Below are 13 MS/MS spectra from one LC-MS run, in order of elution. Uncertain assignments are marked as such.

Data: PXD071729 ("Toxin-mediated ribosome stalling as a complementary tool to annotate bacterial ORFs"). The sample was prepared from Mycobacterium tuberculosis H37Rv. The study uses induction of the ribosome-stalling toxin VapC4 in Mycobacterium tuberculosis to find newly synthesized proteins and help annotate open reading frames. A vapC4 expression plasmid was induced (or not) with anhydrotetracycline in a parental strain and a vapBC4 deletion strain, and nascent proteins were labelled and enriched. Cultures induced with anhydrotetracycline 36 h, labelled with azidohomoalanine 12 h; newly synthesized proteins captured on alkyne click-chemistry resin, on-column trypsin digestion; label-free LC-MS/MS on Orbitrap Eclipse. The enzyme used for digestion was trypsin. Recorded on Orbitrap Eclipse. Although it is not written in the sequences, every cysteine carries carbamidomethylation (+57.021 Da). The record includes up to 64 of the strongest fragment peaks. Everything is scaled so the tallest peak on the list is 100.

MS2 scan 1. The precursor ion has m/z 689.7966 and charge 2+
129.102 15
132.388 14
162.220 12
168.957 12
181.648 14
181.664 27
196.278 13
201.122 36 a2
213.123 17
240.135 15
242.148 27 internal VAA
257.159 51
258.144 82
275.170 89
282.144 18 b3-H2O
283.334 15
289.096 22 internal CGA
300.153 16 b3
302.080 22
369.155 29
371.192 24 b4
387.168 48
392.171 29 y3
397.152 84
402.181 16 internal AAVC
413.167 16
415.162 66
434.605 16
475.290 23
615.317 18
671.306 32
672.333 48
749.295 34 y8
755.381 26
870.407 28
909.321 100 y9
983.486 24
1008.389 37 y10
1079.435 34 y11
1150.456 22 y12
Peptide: EVAAVCGAGGDCGR 90%
Theoretical neutral mass: 1377.5765 Da; Share of listed intensity explained: 33%; Protein match: Bacterioferritin-associated ferredoxin (CAB90_02086, A0A0U0QJ28); Location: 27-40; Observed mass: 1377.579 Da; Order not fixed by the main ion series: E1-V2, G7-D11, C12-R14

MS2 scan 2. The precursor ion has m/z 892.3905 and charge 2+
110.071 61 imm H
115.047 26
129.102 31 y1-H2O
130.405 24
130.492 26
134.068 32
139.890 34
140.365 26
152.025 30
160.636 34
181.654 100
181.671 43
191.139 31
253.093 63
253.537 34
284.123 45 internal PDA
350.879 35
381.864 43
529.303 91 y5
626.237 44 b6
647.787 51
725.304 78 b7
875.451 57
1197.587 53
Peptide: GGHDCVVYDHDPDAVK 60%
Observed mass: 1782.766 Da

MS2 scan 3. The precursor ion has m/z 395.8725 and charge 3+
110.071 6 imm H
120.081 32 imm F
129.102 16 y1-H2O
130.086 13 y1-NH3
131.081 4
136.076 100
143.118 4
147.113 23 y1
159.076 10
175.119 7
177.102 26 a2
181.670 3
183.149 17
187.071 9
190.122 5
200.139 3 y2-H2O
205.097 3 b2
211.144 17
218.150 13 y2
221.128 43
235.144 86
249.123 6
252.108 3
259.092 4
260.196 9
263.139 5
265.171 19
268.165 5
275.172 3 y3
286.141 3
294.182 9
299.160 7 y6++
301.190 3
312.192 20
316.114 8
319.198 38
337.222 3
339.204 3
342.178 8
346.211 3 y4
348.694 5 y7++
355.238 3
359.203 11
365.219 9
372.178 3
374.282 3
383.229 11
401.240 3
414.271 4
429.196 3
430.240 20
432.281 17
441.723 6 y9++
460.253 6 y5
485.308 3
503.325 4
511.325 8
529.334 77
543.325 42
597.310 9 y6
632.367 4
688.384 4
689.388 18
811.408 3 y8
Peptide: GFVADVHNAGAK 99%
Theoretical neutral mass: 1184.5938 Da; Share of listed intensity explained: 20%; Protein match: Mycolipanoate synthase (msl3, A0A089QRB9); Location: 843-854; Observed mass: 1184.596 Da; Order not fixed by the main ion series: G1-F2

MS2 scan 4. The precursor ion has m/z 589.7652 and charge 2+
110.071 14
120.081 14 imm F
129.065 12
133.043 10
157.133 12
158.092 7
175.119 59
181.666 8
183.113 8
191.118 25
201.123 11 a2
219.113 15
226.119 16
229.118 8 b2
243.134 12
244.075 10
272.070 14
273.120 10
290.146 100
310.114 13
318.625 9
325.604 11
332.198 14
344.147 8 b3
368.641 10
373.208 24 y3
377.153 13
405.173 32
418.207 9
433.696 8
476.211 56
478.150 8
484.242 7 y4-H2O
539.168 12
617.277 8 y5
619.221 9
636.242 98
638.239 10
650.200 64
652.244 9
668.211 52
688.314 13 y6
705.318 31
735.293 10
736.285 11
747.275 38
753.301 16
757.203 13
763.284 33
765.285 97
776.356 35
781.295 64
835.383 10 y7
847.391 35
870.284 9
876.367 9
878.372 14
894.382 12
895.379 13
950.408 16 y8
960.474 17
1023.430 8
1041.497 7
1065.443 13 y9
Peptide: LDDFADEPEK 90%
Theoretical neutral mass: 1177.5139 Da; Share of listed intensity explained: 10%; Protein match: Uncharacterized protein Rv3403c (Rv3403c, P9WKZ5); Location: 79-88; Observed mass: 1177.516 Da; Order not fixed by the main ion series: D6-E7, P8-K10
Likely co-fragmented peptide: AFLAAGTEQRD [z=2] - b2 219.11, y2 290.15, b3 332.20, y3 418.21, y6 705.32, y7 776.36, y8 847.39, y9 960.47

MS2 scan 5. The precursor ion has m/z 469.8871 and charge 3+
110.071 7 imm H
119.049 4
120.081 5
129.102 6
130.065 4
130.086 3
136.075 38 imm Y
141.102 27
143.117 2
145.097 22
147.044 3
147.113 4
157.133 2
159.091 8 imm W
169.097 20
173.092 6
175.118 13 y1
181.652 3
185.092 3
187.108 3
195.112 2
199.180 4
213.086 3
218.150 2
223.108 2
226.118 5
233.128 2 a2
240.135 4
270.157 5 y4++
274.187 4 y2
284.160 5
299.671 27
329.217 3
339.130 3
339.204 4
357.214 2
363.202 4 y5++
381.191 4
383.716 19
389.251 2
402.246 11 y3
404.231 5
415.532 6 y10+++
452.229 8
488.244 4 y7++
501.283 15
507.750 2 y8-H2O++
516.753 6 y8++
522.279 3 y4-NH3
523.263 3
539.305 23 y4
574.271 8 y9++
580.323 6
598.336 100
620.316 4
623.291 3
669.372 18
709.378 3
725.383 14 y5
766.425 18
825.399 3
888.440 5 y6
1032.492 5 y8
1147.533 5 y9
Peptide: YPDGSYWHQVR 99%
Theoretical neutral mass: 1406.6367 Da; Share of listed intensity explained: 30%; Protein match: Hypothetical glycine rich protein (Rv2307B, Q79FG2); Location: 98-108; Observed mass: 1406.639 Da; Order not fixed by the main ion series: none
Likely co-fragmented peptide: TAPAPPWAK [z=2] - y1 147.11, b2 173.09, y2 218.15, y3 404.23, y4 501.28, y5 598.34, y6 669.37, y7 766.43

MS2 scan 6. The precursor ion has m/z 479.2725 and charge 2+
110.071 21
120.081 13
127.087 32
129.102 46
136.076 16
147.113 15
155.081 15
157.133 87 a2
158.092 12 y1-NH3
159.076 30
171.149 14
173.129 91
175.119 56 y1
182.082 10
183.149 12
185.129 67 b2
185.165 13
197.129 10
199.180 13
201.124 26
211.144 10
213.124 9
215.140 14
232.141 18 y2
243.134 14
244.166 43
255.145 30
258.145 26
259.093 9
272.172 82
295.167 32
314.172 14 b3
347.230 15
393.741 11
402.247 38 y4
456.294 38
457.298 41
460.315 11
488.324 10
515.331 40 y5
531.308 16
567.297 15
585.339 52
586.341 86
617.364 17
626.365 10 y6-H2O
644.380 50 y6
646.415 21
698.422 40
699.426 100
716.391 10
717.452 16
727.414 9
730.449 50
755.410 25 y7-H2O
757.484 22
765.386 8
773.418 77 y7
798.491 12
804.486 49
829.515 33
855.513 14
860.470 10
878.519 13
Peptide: ALEELGIGR 90%
Theoretical neutral mass: 956.5291 Da; Share of listed intensity explained: 27%; Observed mass: 956.530 Da; Order not fixed by the main ion series: A1-L2, G6-I7
Likely co-fragmented peptide: TGVIEALPR [z=2] - b2 159.08, b3 258.15, y2 272.17, y4 456.29, y5 585.34, y6 698.42

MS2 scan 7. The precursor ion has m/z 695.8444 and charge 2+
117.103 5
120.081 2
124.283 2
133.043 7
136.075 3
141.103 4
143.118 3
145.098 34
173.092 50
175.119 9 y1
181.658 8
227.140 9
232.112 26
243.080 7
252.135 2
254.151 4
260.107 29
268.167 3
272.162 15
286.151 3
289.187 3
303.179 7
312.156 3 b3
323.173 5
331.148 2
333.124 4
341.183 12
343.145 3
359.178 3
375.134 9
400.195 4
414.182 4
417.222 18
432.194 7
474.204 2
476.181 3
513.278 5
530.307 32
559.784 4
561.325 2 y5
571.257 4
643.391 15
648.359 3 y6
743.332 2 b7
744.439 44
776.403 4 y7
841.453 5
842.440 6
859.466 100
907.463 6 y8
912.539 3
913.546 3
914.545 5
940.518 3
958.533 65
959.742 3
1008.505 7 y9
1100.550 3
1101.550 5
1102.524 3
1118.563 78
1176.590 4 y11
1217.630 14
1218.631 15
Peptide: [Acetyl]-TAPATMQSAAMLR 90%
Theoretical neutral mass: 1389.6745 Da; Share of listed intensity explained: 5%; Protein match: Ferrochelatase Che1 (che1, P71751); Location: 2-14; Observed mass: 1389.674 Da; Order not fixed by the main ion series: T1-A2, A9-L12
Likely co-fragmented peptide: TAVCVDTILNQR [z=2] - b2 173.09, b3 272.16, y2 303.18, y3 417.22, b4 432.19, y4 530.31, y5 643.39, y6 744.44, y7 859.47, y8 958.53, y9 1118.56, y10 1217.63

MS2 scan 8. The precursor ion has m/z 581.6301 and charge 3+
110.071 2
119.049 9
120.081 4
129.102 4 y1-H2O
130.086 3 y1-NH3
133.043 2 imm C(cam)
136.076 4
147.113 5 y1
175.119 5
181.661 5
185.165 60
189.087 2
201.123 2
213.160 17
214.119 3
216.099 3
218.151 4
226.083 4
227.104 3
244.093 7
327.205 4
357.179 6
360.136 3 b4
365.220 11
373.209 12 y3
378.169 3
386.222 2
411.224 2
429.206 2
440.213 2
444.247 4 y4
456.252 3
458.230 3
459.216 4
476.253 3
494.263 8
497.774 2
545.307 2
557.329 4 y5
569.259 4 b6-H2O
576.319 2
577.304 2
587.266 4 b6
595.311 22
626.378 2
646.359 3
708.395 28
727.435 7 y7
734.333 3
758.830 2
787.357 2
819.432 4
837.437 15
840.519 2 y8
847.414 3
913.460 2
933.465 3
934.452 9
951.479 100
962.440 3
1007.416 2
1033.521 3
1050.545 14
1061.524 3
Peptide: GACAQVNSDLGLLAPEK 90%
Theoretical neutral mass: 1741.8669 Da; Share of listed intensity explained: 11%; Protein match: Fumarate hydratase class II (fumC, P9WN93); Location: 59-75; Observed mass: 1741.868 Da; Order not fixed by the main ion series: G1-A4, Q5-V6, N7-D9, G11-L12, P15-E16

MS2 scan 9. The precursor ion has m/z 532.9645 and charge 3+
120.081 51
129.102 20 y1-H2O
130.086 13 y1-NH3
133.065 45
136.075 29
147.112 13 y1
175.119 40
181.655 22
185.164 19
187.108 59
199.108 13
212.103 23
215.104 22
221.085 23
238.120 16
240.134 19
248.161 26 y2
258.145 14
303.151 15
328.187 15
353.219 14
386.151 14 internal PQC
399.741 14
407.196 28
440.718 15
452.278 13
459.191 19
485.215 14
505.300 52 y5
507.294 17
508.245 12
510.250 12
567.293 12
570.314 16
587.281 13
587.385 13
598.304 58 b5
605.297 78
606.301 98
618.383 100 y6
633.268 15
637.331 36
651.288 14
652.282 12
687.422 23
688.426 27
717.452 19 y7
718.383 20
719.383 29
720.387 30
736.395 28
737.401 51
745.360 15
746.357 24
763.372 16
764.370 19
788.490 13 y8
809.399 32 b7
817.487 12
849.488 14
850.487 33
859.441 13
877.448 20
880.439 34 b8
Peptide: LPQCVPNAVLGTVTK 99%
Theoretical neutral mass: 1595.8705 Da; Share of listed intensity explained: 24%; Protein match: Phospholipase C B (plcB, P9WIB3); Location: 478-492; Observed mass: 1595.872 Da; Order not fixed by the main ion series: L1-V5, P6-N7, G11-V13
Likely co-fragmented peptide: EKNYDLLLPTMEK [z=3] - b2 258.15, y3 407.20, y4 508.25, y5 605.30, y6 718.38

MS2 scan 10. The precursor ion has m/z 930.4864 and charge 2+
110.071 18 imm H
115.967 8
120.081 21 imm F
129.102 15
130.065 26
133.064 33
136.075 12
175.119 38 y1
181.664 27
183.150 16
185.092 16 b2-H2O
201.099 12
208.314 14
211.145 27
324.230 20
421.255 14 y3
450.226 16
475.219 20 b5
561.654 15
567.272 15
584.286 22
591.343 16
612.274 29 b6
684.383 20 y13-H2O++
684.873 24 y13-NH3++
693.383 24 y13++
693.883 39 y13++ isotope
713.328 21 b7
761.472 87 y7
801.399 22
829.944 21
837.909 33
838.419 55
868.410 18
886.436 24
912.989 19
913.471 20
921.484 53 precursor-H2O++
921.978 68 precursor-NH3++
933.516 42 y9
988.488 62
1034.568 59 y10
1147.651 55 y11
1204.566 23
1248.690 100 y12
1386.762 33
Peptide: TTSNAHTLTGDGIGIVFR 90%
Theoretical neutral mass: 1858.9537 Da; Share of listed intensity explained: 54%; Protein match: Succinate dehydrogenase flavoprotein subunit (sdhA, O53370); Location: 212-229; Observed mass: 1858.958 Da; Order not fixed by the main ion series: T1-A5, G10-D11, G12-I15, V16-F17

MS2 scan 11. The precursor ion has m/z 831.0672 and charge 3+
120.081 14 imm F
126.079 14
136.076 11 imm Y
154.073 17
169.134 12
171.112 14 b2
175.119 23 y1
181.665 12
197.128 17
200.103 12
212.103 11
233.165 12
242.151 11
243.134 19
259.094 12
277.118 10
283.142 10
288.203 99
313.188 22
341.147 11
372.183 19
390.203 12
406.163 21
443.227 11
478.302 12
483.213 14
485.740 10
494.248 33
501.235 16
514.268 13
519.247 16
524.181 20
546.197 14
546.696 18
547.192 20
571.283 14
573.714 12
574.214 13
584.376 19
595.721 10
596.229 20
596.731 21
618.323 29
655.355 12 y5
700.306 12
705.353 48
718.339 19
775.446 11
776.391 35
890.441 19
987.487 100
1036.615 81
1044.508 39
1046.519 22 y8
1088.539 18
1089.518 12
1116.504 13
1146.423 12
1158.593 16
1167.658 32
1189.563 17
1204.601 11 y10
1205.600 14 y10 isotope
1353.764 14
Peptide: VATPSGLDGPGM[Oxidation]STSAYDIGLFYR 90%
Theoretical neutral mass: 2490.1737 Da; Share of listed intensity explained: 9%; Protein match: D-alanyl-D-alanine carboxypeptidase DacB1 (dacB1, O53380); Location: 212-235; Observed mass: 2490.180 Da; Order not fixed by the main ion series: V1-A2, T3-T14, S15-A16, Y17-I19, G20-Y23
Likely co-fragmented peptide: IPVSVMPNAGLPVLGAK [z=2] - y6 584.38, y11 1036.62, y12 1167.66, y14 1353.76

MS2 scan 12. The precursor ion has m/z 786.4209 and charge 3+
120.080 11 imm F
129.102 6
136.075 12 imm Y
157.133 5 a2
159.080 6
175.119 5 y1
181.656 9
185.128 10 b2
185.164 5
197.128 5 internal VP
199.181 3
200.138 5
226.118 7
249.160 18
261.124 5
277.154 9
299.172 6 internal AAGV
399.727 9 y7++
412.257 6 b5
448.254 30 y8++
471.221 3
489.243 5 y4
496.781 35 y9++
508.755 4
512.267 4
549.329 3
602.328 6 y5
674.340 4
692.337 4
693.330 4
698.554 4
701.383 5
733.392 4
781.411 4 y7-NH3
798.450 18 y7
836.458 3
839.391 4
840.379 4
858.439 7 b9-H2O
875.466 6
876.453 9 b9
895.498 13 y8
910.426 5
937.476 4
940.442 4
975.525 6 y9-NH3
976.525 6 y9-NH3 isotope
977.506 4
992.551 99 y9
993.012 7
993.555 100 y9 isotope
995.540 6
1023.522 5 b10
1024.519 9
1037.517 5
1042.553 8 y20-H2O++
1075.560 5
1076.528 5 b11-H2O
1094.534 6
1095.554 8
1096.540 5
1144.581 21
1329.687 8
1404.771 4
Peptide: IAAGVYETAFAATVPPPVIEANR 99%
Theoretical neutral mass: 2356.2427 Da; Share of listed intensity explained: 64%; Protein match: PPE family protein PPE32 (PPE32, P9WI05); Location: 93-115; Observed mass: 2356.241 Da; Order not fixed by the main ion series: I1-A2, A3-V5, Y6-A9, A11-V14, P17-V18, E20-N22

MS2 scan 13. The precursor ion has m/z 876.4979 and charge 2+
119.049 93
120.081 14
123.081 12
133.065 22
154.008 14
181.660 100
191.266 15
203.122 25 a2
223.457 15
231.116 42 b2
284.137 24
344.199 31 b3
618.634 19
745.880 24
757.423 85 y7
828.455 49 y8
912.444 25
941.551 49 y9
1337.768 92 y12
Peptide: MVIAPWLLAPGILSDR 90%
Theoretical neutral mass: 1750.9804 Da; Share of listed intensity explained: 50%; Protein match: Ferrochelatase Che1 (che1, P71751); Location: 226-241; Observed mass: 1750.981 Da; Order not fixed by the main ion series: M1-V2, P5-L7, P10-R16